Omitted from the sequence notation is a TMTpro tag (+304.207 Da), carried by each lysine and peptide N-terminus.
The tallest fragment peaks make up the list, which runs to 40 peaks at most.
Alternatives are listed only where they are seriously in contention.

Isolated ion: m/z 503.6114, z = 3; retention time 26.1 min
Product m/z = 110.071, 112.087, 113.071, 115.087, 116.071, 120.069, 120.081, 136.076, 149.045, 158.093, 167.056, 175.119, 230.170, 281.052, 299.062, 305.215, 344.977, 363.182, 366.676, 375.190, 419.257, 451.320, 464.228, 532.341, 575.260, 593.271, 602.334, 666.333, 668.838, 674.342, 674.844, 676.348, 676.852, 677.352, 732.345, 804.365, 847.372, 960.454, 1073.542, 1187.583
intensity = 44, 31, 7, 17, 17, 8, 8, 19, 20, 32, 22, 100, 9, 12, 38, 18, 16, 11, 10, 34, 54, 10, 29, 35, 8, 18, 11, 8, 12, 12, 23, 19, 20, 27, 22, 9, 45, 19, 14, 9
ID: NLIDRETGMR (almost certain)
Chemical formula: C56[13C]7H110N18[15N]2O20S | Calculated mass: 1507.8102 Da | Bonds covered: 8 of 9 | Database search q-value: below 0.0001 | Source protein: Desmoplakin (DSP, P15924) | Organism: Homo sapiens | Measured neutral mass: 1507.812 Da
Peak annotations:
112.087 immonium R-NH3
158.093 y1-NH3
175.119 y1
305.215 tag ion
363.182 y3
366.676 y6-NH3^2
375.190 y6^2
419.257 b1
464.228 y4
532.341 b2
575.260 y5-H2O
593.271 y5
602.334 b8^2
732.345 y6-NH3
847.372 y7-NH3
960.454 y8-NH3
1073.542 y9-NH3

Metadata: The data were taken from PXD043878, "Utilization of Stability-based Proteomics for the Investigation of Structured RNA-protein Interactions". Species: Homo sapiens. The sample: strain: LNCaP; material: nuclear lysate. Proteolysis was carried out with trypsin. Peptides were fragmented with HCD and the spectra were recorded on Orbitrap Exploris 480.